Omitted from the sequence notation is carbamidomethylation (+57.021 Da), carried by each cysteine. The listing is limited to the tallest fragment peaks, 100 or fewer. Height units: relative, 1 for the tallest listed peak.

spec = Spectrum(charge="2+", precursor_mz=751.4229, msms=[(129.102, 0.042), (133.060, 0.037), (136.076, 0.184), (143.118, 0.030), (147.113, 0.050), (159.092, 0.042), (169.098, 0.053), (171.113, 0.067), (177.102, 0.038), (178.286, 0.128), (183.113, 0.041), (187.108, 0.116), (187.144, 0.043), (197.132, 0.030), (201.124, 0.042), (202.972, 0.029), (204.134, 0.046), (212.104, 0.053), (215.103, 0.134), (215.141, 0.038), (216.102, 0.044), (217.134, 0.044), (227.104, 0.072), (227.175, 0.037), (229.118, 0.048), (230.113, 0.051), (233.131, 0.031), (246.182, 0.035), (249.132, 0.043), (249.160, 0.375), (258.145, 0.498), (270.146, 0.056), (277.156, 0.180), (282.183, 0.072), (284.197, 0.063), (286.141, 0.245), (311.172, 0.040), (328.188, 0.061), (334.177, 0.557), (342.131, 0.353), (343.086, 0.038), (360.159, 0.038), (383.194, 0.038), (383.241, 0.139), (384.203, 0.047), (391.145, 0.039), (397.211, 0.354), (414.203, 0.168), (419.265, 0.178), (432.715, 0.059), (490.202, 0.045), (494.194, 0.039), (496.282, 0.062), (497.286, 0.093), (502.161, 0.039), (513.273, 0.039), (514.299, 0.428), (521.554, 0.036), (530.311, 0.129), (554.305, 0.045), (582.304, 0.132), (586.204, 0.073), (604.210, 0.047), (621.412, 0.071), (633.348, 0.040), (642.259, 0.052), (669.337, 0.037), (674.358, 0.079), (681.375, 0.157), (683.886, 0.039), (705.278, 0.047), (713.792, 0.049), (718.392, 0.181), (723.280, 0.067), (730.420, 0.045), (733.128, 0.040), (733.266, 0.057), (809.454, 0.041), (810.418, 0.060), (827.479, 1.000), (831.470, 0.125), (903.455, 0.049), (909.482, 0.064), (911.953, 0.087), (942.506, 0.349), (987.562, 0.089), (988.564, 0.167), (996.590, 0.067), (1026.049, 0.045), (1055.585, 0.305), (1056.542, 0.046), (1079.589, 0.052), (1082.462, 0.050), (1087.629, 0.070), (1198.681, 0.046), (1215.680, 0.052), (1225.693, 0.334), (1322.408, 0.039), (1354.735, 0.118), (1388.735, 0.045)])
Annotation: 147.113 -> y1 +K; 246.182 -> y2 +V; 383.241 -> y3 +H; 530.311 -> y4 +F; 730.420 -> y6 +SI; 827.479 -> y7 +P; 942.506 -> y8 +D; 1055.585 -> y9 +L; 1225.693 -> y11 +GL; 277.156 -> b2 +LY; 334.177 -> b3 +G; 129.102 -> y1-18; 249.160 -> a2; 284.197 -> internal-GLL; 384.203 -> internal-FHV; 497.286 -> internal-IFHV; 582.304 -> internal-PSIFH; 681.375 -> internal-PSIFHV; 136.076 -> imm. Y
Best hit: LYGLLDPSIFHVK 99%
Intensity explained: 39%; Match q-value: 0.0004; Neutral mass: 1500.831 Da

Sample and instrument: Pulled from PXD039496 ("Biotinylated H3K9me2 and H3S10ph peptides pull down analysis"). The sample was prepared from Mus musculus. Biotinylated peptides bound to streptavidin magnetic beads, incubated with RIPA cell lysate, washed, on-bead trypsin digestion. The sample: strain: EGFP-SSC cell line; material: spermatogonial stem cell lysate; treatment: H3K9me2 peptide bait; time: 48 h differentiation co-culture; extract: biotin-streptavidin peptide pull-down, on-bead digest. Protease: trypsin. Instrument for these spectra: Orbitrap Fusion Lumos. The peak lists were processed by MaxQuant, which moves fragments of known charge to their 1+ m/z.